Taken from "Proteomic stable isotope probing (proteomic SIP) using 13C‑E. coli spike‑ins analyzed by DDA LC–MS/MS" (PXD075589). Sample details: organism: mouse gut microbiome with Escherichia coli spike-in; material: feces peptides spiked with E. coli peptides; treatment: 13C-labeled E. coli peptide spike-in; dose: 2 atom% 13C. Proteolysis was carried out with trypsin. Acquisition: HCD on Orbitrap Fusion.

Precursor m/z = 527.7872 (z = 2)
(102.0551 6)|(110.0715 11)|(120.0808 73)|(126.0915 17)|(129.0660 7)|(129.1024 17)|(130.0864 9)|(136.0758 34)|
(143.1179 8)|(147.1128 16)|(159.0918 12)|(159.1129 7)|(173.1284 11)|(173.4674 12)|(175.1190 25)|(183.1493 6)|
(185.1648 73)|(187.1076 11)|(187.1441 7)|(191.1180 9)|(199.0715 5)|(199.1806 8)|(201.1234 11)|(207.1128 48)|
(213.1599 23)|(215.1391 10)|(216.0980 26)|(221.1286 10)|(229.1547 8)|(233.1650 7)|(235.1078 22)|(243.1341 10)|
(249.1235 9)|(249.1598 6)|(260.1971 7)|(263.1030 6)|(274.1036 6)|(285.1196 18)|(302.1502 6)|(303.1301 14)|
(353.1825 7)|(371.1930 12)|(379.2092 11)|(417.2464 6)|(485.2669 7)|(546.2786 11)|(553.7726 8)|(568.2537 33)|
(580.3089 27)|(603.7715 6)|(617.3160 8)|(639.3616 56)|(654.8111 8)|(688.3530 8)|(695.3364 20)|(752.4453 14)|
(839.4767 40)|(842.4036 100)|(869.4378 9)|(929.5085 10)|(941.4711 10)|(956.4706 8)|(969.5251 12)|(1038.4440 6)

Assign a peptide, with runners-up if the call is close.
TNSILFFGR 99%

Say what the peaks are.
120.08 (imm F), 175.12 (y(1)), 199.07 (b(2)-NH3), 216.10 (b(2)), 285.12 (b(3)-H2O), 303.13 (b(3)), 379.21 (y(3)), 639.36 (y(5)), 752.45 (y(6)), 839.48 (y(7))
Likely co-fragmented peptide: LVFDYLER (2+), giving 213.16 (b(2)), 417.25 (y(3)), 580.31 (y(4)), 695.34 (y(5)), 842.40 (y(6)), 941.47 (y(7))